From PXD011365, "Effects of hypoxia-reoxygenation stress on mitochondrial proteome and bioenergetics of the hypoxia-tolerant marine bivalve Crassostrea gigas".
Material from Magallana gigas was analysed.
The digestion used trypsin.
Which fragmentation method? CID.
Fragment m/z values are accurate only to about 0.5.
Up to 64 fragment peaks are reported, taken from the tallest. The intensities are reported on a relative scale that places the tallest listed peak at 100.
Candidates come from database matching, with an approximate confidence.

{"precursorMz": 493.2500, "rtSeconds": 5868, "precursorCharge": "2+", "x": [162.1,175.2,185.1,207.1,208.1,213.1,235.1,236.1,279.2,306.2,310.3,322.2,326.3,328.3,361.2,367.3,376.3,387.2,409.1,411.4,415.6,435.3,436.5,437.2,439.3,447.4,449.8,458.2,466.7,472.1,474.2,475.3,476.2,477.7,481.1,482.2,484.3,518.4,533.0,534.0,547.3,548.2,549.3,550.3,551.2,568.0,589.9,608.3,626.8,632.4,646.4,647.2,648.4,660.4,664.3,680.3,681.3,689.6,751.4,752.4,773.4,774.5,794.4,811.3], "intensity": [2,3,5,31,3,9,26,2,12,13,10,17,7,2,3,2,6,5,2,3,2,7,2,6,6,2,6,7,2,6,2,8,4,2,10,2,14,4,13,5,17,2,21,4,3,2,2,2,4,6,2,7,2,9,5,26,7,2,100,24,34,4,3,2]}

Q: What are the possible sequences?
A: SFAMNIFR (0.99)

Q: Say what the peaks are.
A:
175.2	y1
207.1	a2
235.1	b2
306.2	b3
322.2	y2
435.3	y3
436.5	y3+i
437.2	b4
449.8	y7²⁺
484.3	precursor-H2O²⁺
549.3	y4
550.3	y4+i
647.2	b6-NH3
648.4	b6-NH3+i
664.3	b6
680.3	y5
681.3	y5+i
751.4	y6
752.4	y6+i
794.4	b7-NH3
811.3	b7